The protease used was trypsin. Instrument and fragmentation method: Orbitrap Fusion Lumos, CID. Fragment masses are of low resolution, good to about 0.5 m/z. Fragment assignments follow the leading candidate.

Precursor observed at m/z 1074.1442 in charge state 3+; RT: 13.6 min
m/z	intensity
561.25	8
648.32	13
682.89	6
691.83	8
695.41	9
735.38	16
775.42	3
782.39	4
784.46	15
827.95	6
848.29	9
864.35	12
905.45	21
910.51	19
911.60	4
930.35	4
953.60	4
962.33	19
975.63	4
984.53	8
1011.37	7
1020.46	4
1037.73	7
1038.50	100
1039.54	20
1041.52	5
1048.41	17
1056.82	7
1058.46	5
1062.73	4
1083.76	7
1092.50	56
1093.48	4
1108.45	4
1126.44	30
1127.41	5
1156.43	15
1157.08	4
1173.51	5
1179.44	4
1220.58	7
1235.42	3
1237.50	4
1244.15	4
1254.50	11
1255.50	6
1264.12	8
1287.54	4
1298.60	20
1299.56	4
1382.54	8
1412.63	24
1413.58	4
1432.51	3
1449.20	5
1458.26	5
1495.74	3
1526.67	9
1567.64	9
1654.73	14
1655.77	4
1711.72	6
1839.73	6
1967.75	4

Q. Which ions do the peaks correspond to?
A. {"y6+": 561.25, "y7+ +S": 648.32, "y8+ +S": 735.38, "y9+ +E": 864.35, "y10+ +M[Oxidation]": 1011.37, "y16++": 848.29, "y18++ +NN": 962.33, "y21++ +QPY": 1156.43, "b4+": 695.41, "b5+ +S": 782.39, "b6+ +Q": 910.51, "b7+ +Q": 1038.50, "b9+ +PY": 1298.60, "b10+ +N": 1412.63, "b11+ +N": 1526.67, "b12+ +Q": 1654.73, "b13+ +G": 1711.72, "b14+ +Q": 1839.73, "b15+ +Q": 1967.75, "b15++": 984.53, "b16++ +Q": 1048.41, "y11-NH3+": 1108.45, "y12-H2O+": 1235.42, "y23-H2O++": 1254.50, "b7-H2O+": 1020.46, "b15-H2O++": 975.63, "b7+ iso1": 1039.54, "b9+ iso1": 1299.56, "b10+ iso1": 1413.58, "b12+ iso1": 1655.77}

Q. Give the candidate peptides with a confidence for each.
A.
  [TMT6plex]-QSSYSQQPYNNQGQQQNM[Oxidation]ESSGSQGGR: 99%